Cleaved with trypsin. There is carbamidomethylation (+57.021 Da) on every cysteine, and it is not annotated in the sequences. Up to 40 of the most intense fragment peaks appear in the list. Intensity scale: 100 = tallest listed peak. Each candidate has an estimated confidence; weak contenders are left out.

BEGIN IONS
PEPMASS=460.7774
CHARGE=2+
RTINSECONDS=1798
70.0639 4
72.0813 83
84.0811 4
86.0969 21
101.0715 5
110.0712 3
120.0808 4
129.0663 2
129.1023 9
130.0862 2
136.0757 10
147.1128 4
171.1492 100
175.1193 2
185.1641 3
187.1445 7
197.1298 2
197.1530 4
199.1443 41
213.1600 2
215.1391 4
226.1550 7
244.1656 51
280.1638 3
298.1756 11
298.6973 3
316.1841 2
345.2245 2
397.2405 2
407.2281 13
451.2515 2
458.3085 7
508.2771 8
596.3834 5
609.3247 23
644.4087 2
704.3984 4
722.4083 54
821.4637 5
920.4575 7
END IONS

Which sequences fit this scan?
1) VVLTTYPK | confident, 99%

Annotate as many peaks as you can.
a2 = 171.1492; imm V = 72.0813; y6 = 722.4083; y2 = 244.1656; b2 = 199.1443; y5 = 609.3247; imm L/I = 86.0969; y3 = 407.2281; internal-LTT-H2O = 298.1756; imm Y = 136.0757; y1-H2O = 129.1023; y4 = 508.2771; internal-LT-CO = 187.1445; y2-H2O = 226.1550; y1 = 147.1128; imm K-NH3 = 84.0811; imm P = 70.0639; internal-LT = 215.1391; y6-H2O = 704.3984; internal-VL-CO = 185.1641; internal-LT-H2O = 197.1298; y1-NH3 = 130.0862; internal-LTT = 316.1841; internal-VL = 213.1600

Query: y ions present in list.
y1, y2, y3, y4, y5 and y6.

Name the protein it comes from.
GTP cyclohydrolase II (SMACR_07018, A0A8S8ZCW7), residues 96 to 103.